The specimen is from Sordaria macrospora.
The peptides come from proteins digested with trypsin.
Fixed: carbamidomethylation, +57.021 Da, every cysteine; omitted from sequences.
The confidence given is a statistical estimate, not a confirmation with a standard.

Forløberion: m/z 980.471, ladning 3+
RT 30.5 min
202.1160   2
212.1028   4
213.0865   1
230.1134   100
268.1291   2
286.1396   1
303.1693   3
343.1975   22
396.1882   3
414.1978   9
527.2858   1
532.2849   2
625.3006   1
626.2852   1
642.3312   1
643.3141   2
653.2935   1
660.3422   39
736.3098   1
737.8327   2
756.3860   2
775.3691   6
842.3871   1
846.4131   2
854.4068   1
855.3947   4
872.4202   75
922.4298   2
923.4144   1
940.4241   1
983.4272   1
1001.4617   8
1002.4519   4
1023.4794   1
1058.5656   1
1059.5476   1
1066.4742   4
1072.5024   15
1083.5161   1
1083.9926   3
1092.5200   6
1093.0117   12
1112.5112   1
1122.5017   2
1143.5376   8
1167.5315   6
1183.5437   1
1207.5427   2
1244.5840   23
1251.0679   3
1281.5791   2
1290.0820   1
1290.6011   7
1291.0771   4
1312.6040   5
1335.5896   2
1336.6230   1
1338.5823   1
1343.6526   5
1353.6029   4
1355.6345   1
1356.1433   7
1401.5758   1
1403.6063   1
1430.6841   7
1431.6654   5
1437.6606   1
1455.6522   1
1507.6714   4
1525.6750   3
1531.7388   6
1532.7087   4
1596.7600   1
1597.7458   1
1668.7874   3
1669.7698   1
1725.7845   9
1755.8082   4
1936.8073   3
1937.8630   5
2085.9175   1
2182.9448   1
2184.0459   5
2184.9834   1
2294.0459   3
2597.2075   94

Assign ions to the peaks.
230.1134,b2
2597.2075,y24
872.4202,y7
660.3422,y5
1244.5840,y11
343.1975,b3
1072.5024,y9
414.1978,int. PSTQ
1001.4617,y8
1143.5376,y10
1290.6011,y24-NH3²⁺
1430.6841,y13
775.3691,y6
1092.5200,y20²⁺
1531.7388,y14
1343.6526,y12
212.1028,b2-H2O
1755.8082,y16
855.3947,y7-NH3
2294.0459,y21-H2O
1668.7874,y15
1083.9926,y20-NH3²⁺
756.3860,b7
202.1160,a2
268.1291,int. PST-H2O
643.3141,y5-NH3
532.2849,y4
854.4068,y7-H2O
213.0865,b2-NH3
642.3312,y5-H2O
1355.6345,y25²⁺
527.2858,b5
1596.7600,b15
653.2935,int. PTTESH
1083.5161,y20-H2O²⁺
286.1396,int. PST

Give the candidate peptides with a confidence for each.
TQLPSTQPTTESHTSVTAAEPN[Deamidated]QQTQR [firm]